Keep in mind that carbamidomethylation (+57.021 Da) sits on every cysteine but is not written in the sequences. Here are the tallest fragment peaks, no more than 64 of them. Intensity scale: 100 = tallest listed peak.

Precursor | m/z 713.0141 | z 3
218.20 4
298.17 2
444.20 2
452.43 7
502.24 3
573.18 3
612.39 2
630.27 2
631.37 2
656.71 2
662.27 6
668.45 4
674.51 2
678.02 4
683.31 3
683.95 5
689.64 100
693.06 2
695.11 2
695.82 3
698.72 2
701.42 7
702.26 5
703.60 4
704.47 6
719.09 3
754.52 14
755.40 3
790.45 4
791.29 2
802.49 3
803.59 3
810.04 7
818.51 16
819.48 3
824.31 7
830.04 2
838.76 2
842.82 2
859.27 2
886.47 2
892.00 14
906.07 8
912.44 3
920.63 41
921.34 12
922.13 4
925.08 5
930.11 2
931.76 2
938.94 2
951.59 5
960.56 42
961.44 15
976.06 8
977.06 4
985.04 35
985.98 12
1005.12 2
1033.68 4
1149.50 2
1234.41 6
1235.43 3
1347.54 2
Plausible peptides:
1. APEGFQATTSEDLKELSDAK | very strong, 99%
Modifications: none
Molecular formula: C91H145N23O36
Error: -0.8 ppm
Share of listed intensity explained: 64%
Precursor neutral mass: 2136.020 Da
Residues the ladder does not order: T9-L13, E15-L16, S17-D18, A19-K20
Fragment matches: y2 = 218.20; b3 = 298.17; b5 = 502.24; b6 = 630.27; y6 = 662.27; y12++ = 668.45; y19+++ = 689.64; b7 = 701.42; y14++ = 754.52; y7 = 790.45; y7 isotope = 791.29; b8 = 802.49; y15++ = 818.51; b16++ = 859.27; y16++ = 892.00; y17++ = 920.63; b18++ = 960.56; y18-H2O++ = 976.06; y18++ = 985.04; y19++ = 1033.68; b13 = 1347.54

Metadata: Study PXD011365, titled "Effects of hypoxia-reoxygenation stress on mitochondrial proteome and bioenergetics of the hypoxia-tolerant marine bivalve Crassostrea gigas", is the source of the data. Sample from Magallana gigas. Sample conditions: material: gill mitochondria; extract: phosphoprotein-enriched mitochondrial proteins. The protease here was trypsin. Fragment m/z values are accurate only to about 0.5.